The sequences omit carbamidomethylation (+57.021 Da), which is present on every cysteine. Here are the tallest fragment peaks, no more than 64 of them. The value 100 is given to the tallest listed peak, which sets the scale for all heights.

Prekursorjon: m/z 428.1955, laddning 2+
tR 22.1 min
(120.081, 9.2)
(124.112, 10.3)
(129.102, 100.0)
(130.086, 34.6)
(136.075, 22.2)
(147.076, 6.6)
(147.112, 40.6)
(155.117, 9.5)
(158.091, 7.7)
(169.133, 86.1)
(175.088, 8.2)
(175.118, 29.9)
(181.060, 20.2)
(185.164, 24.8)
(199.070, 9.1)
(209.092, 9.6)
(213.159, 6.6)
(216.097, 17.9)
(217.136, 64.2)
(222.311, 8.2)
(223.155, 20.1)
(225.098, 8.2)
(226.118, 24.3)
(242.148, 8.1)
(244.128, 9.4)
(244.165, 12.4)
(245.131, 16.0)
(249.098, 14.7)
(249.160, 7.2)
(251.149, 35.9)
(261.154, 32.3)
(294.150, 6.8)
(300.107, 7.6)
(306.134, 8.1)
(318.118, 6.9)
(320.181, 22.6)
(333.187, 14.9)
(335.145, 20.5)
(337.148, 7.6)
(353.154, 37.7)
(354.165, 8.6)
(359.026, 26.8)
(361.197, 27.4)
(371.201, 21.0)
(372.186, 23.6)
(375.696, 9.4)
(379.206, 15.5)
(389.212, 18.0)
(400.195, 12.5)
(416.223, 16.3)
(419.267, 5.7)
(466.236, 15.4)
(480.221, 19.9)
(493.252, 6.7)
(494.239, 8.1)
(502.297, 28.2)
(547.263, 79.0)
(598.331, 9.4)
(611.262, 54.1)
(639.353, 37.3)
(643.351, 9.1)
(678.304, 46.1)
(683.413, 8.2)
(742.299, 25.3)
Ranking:
1. IMMM[+15.9949]GTR (0.98)
Molecular formula: C33H62N10O10S3 | Monoisotopic mass: 854.3813 Da | Mass error: -5.6 ppm | Explained intensity: 28% | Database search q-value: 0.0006 | Protein match: Ubiquitin-like domain-containing CTD phosphatase 1 (Ublcp1, Q8BGR9) | Position in protein: 72-78 | Protein's organism: Mus musculus | Observed mass: 854.376 Da | Order taken from the database: G5-T6
Fragment assignments: y(5)-CH4SO (547.263); a(2) (217.136); y(5) (611.262); y(6)-CH4SO (678.304); y(1) (175.118); y(6) (742.299); y(4) (480.221); y(4)-CH4SO (416.223); b(2) (245.131); y(3) (333.187); y(5) 2+ (306.134); y(1)-NH3 (158.091)

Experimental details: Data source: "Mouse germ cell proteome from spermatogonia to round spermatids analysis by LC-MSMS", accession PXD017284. Species: Mus musculus. Protease for the digest: trypsin. The instrument was Q Exactive HF, and the fragmentation method was HCD.